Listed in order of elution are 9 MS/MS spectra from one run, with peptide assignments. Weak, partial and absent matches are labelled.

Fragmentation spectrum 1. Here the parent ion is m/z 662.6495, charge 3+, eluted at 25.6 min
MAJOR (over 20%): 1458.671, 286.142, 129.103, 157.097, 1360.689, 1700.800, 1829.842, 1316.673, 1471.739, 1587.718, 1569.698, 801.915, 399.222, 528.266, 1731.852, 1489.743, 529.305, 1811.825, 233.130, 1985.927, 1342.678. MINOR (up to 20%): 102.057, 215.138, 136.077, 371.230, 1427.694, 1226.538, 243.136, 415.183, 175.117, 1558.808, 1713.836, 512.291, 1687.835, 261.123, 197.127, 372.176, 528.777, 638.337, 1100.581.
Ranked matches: {"GVEIEPYSSLNTS[Phospho]PTRR": "possible, 60%", "GVEIEPYSS[Phospho]LNTSPTRR": "unlikely, 10%", "GVEIEPYS[Phospho]SLNTSPTRR": "unlikely, 10%", "GVEIEPYSSLNT[Phospho]SPTRR": "unlikely, 5%"}
Localization is not certain.
Peak labels for the first candidate:
175.117	y1
1458.671	y12
1587.718	y13
1700.800	y14
1829.842	y15
157.097	b2
286.142	b3
399.222	b4
528.266	b5
1811.825	b16
512.291	y4-NH3
1100.581	y10-H3PO4
1360.689	y12-H3PO4
1489.743	y13-H3PO4
1569.698	y13-H2O
801.915	y14-H3PO4++
1731.852	y15-H3PO4
1713.836	b16-H3PO4
129.103	a2
371.230	a4
1985.927	parent
215.138	internal EI-CO
233.130	internal PY-CO
243.136	internal EI
261.123	internal PY
372.176	internal EIE
136.077	Y immonium

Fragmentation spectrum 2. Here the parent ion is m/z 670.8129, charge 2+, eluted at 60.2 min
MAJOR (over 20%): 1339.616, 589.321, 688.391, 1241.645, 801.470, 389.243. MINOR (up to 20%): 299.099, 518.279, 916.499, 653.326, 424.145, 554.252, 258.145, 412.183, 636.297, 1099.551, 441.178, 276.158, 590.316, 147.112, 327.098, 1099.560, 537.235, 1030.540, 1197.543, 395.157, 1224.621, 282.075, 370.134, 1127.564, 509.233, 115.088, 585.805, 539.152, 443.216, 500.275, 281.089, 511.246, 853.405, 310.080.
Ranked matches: none found

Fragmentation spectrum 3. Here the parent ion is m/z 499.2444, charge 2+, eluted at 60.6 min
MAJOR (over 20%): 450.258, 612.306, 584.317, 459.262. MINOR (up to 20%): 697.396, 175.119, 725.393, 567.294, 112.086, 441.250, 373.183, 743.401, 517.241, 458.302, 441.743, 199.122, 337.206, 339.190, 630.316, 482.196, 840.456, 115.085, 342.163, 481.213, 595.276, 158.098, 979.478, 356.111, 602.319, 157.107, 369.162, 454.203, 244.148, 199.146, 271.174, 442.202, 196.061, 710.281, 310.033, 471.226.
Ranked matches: {"RSES[Phospho]GLIR": "probable, 85%", "something unlisted": "unlikely, 15%"}
Mods: phosphorylation on S4 | Chemical formula: C37H69N14O16P | Intensity explained: 52%
Peak labels:
175.119	y1
458.302	y4
373.183	b3
710.281	b6
157.107	y1-H2O
271.174	y2-NH3
369.162	y6-NH3++
743.401	y7-H3PO4
442.202	b4-H3PO4
612.306	b6-H3PO4
725.393	b7-H3PO4
450.258	parent-H3PO4++
112.086	R-NH3 immonium

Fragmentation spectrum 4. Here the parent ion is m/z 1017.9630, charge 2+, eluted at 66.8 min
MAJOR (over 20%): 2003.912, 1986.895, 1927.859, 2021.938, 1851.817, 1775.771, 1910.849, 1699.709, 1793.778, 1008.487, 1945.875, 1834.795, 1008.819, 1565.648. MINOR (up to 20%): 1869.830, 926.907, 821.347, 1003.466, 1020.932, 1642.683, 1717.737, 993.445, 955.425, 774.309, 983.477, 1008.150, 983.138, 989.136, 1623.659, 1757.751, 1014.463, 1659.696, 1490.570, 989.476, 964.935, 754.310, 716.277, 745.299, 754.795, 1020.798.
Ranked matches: unassigned

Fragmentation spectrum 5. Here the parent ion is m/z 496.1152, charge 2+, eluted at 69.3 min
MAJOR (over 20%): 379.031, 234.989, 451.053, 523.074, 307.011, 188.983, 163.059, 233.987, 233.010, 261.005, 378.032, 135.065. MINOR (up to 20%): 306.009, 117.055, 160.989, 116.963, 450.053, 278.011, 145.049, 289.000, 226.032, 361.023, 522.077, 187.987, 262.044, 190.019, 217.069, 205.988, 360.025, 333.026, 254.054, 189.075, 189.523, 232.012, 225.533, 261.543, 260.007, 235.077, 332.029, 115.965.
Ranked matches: unassigned

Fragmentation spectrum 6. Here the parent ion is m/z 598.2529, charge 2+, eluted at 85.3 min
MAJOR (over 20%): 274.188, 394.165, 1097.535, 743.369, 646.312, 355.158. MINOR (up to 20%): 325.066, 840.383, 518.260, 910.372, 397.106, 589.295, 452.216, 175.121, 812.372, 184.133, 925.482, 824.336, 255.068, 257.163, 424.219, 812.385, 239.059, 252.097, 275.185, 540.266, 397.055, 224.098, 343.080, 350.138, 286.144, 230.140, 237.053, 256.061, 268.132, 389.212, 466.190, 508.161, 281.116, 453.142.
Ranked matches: {"GDIS[Phospho]PGAEDVR": "confident, 99%"}
Mods: phosphorylation on S4 | Chemical formula: C45H75N14O22P | Intensity explained: 51%
Peak labels:
175.121	y1
274.188	y2
389.212	y3
518.260	y4
589.295	y5
646.312	y6
743.369	y7
910.372	y8
286.144	b3
453.142	b4
257.163	y2-NH3
812.385	y8-H3PO4
925.482	y9-H3PO4
268.132	b3-H2O
355.158	b4-H3PO4
452.216	b5-H3PO4
824.336	b9-H3PO4

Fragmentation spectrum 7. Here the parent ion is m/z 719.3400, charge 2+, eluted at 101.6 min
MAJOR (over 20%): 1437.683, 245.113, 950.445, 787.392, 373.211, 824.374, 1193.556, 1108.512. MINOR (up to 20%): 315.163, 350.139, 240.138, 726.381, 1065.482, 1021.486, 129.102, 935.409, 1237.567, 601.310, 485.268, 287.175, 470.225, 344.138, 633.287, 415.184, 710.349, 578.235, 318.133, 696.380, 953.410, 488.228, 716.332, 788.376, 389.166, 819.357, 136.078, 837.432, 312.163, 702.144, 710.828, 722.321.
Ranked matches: {"VTESAYADVEKPE": "confident, 99%"}
Mods: none | Chemical formula: C62H96N14O25 | Intensity explained: 51%
Peak labels:
245.113	y2
373.211	y3
601.310	y5
716.332	y6
787.392	y7
950.445	y8
1021.486	y9
1108.512	y10
1237.567	y11
488.228	b5
722.321	b7
1065.482	b10
1193.556	b11
470.225	b5-H2O
633.287	b6-H2O
819.357	b8-H2O
710.349	parent-H2O++
710.828	parent-NH3++
389.166	internal TESA
415.184	internal ADVE
136.078	Y immonium

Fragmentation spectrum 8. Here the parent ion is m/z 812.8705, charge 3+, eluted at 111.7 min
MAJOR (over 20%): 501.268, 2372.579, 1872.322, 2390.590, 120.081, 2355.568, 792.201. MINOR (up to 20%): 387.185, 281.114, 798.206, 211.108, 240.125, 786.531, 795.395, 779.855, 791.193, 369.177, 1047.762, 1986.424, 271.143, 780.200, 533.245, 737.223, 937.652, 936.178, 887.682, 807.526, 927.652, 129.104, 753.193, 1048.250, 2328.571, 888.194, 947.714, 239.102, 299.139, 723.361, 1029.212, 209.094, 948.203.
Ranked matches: no reliable match

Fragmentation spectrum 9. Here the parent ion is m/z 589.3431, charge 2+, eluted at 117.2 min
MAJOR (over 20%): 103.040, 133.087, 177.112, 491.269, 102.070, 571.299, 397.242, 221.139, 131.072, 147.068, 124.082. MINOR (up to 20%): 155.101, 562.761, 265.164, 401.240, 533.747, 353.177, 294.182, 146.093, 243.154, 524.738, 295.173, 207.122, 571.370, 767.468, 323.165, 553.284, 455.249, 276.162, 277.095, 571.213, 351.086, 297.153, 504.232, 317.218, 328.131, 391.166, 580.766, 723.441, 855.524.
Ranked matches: unknown

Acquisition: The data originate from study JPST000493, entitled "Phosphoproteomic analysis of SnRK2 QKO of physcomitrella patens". The enzyme used for digestion was trypsin. The peptides were measured on TripleTOF 5600.